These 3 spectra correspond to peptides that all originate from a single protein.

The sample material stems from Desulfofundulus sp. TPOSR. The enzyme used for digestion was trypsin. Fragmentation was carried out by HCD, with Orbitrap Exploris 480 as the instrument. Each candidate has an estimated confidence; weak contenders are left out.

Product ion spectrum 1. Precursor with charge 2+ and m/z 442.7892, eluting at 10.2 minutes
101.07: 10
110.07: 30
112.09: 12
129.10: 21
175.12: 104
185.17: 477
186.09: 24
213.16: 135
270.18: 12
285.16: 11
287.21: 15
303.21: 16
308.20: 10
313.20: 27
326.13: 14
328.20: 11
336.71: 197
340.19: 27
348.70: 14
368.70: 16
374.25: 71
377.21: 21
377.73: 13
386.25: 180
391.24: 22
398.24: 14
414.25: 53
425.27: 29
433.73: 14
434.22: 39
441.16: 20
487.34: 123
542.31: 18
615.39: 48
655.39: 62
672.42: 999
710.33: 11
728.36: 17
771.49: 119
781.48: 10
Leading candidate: LVGQLAKR (prob. 0.99)
Matched peaks: 101.07 is imm. Q, 112.09 is imm. R-NH3, 175.12 is y1, 185.17 is a2, 186.09 is internal-GQ, 213.16 is b2, 270.18 is b3, 285.16 is internal-VGQ, 303.21 is y2, 308.20 is y5++, 328.20 is y6-NH3++, 336.71 is y6++, 374.25 is y3, 386.25 is y7++, 398.24 is b4, 487.34 is y4, 615.39 is y5, 655.39 is y6-NH3, 672.42 is y6, 771.49 is y7

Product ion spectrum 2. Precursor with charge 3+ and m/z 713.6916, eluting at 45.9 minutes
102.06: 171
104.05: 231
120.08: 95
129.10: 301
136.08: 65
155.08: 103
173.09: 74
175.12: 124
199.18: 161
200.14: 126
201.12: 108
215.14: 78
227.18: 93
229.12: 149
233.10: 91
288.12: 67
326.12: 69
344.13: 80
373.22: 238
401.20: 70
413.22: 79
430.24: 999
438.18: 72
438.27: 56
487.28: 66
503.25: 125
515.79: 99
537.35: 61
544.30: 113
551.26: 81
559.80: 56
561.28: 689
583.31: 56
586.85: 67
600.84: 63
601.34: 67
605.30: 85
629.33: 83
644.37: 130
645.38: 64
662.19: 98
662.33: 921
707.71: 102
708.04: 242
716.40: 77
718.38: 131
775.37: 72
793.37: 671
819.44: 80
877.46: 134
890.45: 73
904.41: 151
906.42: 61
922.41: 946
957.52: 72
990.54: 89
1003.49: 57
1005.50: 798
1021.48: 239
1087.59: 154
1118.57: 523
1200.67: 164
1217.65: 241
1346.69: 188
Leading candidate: AKFEELTADLVEMTMGPTR (prob. 0.99)
Matched peaks: 102.06 is imm. E, 104.05 is imm. M, 120.08 is imm. F, 155.08 is internal-GP, 173.09 is internal-TA, 175.12 is y1, 200.14 is b2, 201.12 is internal-DL-CO, 215.14 is internal-LT, 229.12 is internal-DL, 233.10 is internal-MT, 288.12 is internal-TAD, 373.22 is y3, 401.20 is b7-H2O++, 413.22 is y4-NH3, 430.24 is y4, 503.25 is b9++, 559.80 is b10++, 561.28 is y5, 605.30 is b5, 662.33 is y6, 718.38 is b6, 775.37 is y7-H2O, 793.37 is y7, 819.44 is b7, 890.45 is b8, 904.41 is y8-H2O, 922.41 is y8, 1005.50 is b9, 1021.48 is y9, 1118.57 is b10, 1217.65 is b11, 1346.69 is b12

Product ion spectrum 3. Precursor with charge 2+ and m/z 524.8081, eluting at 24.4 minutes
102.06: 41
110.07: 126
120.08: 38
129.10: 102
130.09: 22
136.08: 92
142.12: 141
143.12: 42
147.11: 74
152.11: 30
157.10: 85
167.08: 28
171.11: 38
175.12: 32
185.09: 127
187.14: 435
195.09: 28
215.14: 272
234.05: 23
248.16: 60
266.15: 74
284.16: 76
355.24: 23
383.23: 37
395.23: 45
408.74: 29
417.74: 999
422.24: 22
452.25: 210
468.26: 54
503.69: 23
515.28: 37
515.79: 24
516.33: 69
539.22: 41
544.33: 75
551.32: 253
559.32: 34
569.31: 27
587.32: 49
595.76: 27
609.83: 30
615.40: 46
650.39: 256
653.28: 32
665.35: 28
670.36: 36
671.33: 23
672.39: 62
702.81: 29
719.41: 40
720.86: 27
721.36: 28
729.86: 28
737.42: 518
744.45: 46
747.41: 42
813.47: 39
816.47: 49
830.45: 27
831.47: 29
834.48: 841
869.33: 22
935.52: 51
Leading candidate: ITPSVVGFTK (prob. 0.99)
Matched peaks: 120.08 is imm. F, 129.10 is y1-H2O, 130.09 is y1-NH3, 147.11 is y1, 157.10 is internal-VG, 167.08 is internal-PS-H2O, 185.09 is internal-PS, 187.14 is a2, 215.14 is b2, 248.16 is y2, 266.15 is internal-PSV-H2O, 284.16 is internal-PSV, 383.23 is internal-PSVV, 395.23 is y3, 408.74 is y8-H2O++, 417.74 is y8++, 452.25 is y4, 468.26 is y9++, 551.32 is y5, 650.39 is y6, 719.41 is y7-H2O, 737.42 is y7, 816.47 is y8-H2O, 834.48 is y8, 935.52 is y9

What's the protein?
Chaperone protein DnaK (dnaK, A0A1M6AB49, Desulfofundulus thermosubterraneus).

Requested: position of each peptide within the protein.
ITPSVVGFTK (35-44), LVGQLAKR (49-56), AKFEELTADLVEMTMGPTR (274-292).

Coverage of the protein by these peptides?
37 of 608 residues, which is 6%.